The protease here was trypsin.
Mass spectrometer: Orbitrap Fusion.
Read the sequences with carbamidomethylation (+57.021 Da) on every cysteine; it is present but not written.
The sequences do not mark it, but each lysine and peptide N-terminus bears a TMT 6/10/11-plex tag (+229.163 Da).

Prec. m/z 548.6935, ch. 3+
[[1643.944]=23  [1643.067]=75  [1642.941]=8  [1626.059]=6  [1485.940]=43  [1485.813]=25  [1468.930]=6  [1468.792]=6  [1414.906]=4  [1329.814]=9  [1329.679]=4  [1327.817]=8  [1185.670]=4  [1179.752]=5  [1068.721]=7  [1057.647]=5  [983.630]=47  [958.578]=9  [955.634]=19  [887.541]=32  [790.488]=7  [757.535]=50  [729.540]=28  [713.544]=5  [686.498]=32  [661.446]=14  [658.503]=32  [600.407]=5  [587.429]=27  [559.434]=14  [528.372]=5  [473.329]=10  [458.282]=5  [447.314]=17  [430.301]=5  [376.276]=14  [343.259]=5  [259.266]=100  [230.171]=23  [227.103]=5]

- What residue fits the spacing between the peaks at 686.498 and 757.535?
  Measured gap 71.037 versus residue mass 71.037: a match to alanine (A).

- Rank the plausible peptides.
  KVAPELTAK - confident

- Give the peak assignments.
  y1 = 376.276, y2 = 447.314, y4 = 661.446, y5 = 790.488, y6 = 887.541, y7 = 958.578, y8 = 1057.647, b1 = 587.429, b2 = 686.498, b3 = 757.535, b5 = 983.630, b7-H2O = 1179.752, a1 = 559.434, a2 = 658.503, a3 = 729.540, a5 = 955.634, int PE = 227.103, intact tag = 230.171

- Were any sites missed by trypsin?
  1 found, after K1.